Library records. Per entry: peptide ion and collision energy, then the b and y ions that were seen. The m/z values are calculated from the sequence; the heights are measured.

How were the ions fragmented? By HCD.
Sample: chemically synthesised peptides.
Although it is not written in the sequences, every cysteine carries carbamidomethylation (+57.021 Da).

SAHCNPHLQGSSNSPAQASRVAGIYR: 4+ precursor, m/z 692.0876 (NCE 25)
159.076;0.10 b2
175.119;0.10 y1
296.135;0.44 b3
402.664;0.46 b7^2
459.206;0.57 b8^2
523.235;0.37 b9^2
551.746;0.17 b10^2
570.209;0.18 b5
644.860;0.37 y12^2
654.677;0.21 y19^3
700.363;0.26 y20^3
732.714;0.29 y21^3
745.397;0.16 y14^2
770.728;0.11 y22^3
788.913;0.14 y15^2
804.321;0.13 b7
824.072;1.00 y23^3
832.429;0.16 y16^2
860.940;0.92 y17^2
869.758;0.34 y24^3
924.969;0.65 y18^2
981.511;0.25 y19^2

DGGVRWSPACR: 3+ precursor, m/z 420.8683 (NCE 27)
173.056;0.14 b2
175.119;0.19 y1
230.077;0.07 b3
252.123;0.46 y4^2
295.639;0.03 y5^2
335.150;0.11 y2
379.683;0.03 b7^2
406.187;0.30 y3
466.730;0.19 y7^2
485.247;0.09 b5
503.239;1.00 y4
516.264;0.22 y8^2
544.775;0.81 y9^2
573.285;0.47 y10^2
590.271;0.08 y5
671.326;0.05 b6
758.358;0.14 b7
776.351;0.04 y6

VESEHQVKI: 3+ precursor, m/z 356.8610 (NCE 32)
132.102;0.81 y1
229.118;0.33 b2
260.197;1.00 y2
312.695;0.45 y5^2
359.265;0.19 y3
420.732;0.34 y7^2
485.254;0.09 y8^2
487.324;0.19 y4
624.383;0.39 y5
710.310;0.54 b6
753.425;0.16 y6
840.457;0.08 y7

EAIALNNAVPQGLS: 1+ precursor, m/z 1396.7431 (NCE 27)
201.087;0.01 b2
314.171;0.04 b3
385.208;0.12 b4
404.214;0.01 y4
498.292;0.09 b5
501.267;1.00 y5
600.335;0.13 y6
612.335;0.05 b6
671.372;0.01 y7
726.378;0.07 b7
785.415;0.01 y8
797.415;0.34 b8
896.484;0.25 b9
993.536;0.01 b10
1012.542;0.01 y10
1121.595;0.01 b11
1178.616;0.01 b12
1291.700;0.01 b13

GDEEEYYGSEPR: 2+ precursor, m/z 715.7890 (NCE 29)
173.056;0.20 b2
175.119;0.10 y1
272.172;0.45 y2
302.098;0.20 b3
401.214;0.09 y3
431.141;0.18 b4
488.246;0.13 y4
545.268;1.00 y5
560.183;0.08 b5
708.331;0.89 y6
723.247;0.14 b6
871.394;0.72 y7
1000.437;0.42 y8
1129.480;0.19 y9